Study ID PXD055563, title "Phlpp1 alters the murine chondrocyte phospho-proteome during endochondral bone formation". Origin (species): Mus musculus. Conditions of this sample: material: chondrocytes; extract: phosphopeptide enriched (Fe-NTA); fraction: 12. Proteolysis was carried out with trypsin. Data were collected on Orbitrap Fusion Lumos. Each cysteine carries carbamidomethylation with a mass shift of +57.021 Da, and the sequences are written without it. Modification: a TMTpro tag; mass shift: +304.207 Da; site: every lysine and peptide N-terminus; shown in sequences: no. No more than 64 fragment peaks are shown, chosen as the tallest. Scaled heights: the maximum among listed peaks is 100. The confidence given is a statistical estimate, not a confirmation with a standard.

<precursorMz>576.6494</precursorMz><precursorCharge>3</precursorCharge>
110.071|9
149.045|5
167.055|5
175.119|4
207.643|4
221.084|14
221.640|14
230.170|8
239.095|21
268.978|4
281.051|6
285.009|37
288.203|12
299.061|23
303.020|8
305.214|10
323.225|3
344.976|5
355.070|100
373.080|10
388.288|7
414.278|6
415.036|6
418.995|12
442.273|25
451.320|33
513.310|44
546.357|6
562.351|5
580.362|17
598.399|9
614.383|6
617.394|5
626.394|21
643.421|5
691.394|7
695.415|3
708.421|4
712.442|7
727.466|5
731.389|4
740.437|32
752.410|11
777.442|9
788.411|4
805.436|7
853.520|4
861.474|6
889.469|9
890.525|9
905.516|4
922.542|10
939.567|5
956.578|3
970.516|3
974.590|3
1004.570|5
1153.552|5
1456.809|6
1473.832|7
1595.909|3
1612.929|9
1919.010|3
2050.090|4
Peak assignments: 451.320 [y1 +K], 580.362 [y2 +E], 708.421 [y3 +Q], 442.273 [b1 +H], 221.640 [b1(2+)], 513.310 [b2 +A], 626.394 [b3 +L], 740.437 [b4 +N], 853.520 [b5 +L], 562.351 [y2-H2O], 691.394 [y3-NH3], 777.442 [y4-H3PO4], 890.525 [y5-H3PO4], 1004.570 [y6-H3PO4], 922.542 [b6-H3PO4], 414.278 [a1], 598.399 [a3], 712.442 [a4], 110.071 [imm H], 305.214 [whole tag]
Putative IDs:
1. HALNLS[Phospho]QEK: near certain
Molecular formula: C60[13C]14H125N16[15N]4O24P
Monoisotopic mass: 1726.9264 Da
Precursor mass error: -0.0 ppm
Matched intensity: 40%
Backbone bonds with an ion: 8 of 8
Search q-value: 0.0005
Protein: Breast cancer type 1 susceptibility protein homolog (Brca1, P48754)
Position in protein: 826-834
Protein's organism: Mus musculus
Measured neutral mass: 1726.926 Da
Order not shown by the fragments: none